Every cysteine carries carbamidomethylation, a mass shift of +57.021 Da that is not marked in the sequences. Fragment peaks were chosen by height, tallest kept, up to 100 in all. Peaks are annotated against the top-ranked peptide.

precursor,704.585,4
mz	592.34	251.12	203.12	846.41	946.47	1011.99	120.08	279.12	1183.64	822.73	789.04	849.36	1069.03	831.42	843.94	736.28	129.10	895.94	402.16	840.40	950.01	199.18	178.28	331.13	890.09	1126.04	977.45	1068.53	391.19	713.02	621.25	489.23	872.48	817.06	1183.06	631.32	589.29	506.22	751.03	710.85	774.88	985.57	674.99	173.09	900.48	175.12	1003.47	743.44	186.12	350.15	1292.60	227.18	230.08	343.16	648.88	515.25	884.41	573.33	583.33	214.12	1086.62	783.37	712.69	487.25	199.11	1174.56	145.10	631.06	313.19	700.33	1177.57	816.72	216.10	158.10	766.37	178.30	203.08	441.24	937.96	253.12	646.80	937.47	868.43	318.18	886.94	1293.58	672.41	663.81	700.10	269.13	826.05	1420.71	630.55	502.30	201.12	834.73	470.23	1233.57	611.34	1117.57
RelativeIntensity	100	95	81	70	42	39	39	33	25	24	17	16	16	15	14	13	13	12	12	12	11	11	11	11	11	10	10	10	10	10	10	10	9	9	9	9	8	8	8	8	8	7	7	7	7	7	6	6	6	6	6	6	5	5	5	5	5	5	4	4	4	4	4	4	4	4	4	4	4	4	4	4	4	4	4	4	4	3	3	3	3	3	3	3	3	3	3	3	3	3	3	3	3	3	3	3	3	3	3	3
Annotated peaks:
imm(F) 120.08
internal AT-CO 145.10
internal AT 173.09
y1 175.12
internal SI 201.12
internal MA 203.08
internal TN 216.10
internal ND 230.08
a2 251.12
b2 279.12
internal TND 331.13
internal NDL 343.16
b3 350.15
y3 391.19
internal ATND 402.16
y8++ 489.23
y4 506.22
y10++ 589.29
y5 621.25
y16+++ 631.32
y11++ 646.80
y17+++ 674.99
precursor-NH3++++ 700.33
y12++ 710.85
y18+++ 712.69
y18+++ isotope 713.02
y6 736.28
y19+++ 751.03
y13-NH3++ 766.37
y13++ 774.88
y20+++ 789.04
y21+++ 822.73
y14++ 831.42
y22+++ 846.41
y7 849.36
y15-H2O++ 886.94
y23+++ 890.09
y15++ 895.94
y16-H2O++ 937.47
y16-NH3++ 937.96
y16++ 946.47
y8 977.45
y17-NH3++ 1003.47
y17++ 1011.99
y18++ 1068.53
y18++ isotope 1069.03
y19++ 1126.04
y20-NH3++ 1174.56
y10 1177.57
y20++ 1183.06
y11 1292.60
y12 1420.71
Suggested sequence: FMATNDLMTELQKDSIKLDDDSER
Assignment confidence: 0.99
Formula: C117H191N31O45S2; Explained intensity: 61%; Measured neutral mass: 2814.311 Da; Order taken from the database: S15-I16, S22-E23

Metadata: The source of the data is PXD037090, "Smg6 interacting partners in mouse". Sample from Mus musculus. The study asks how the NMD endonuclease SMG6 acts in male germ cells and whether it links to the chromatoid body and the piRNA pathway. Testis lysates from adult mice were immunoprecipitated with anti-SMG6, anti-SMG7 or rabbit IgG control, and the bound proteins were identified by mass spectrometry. Sample conditions: material: chromatoid body from testis; genotype: Smg6 germ-cell conditional knockout (Ngn3-Cre); extract: DDX4 immunoprecipitation (chromatoid body isolation). Proteins were cut into peptides with trypsin. Instrument and fragmentation method: LTQ Orbitrap Elite, HCD.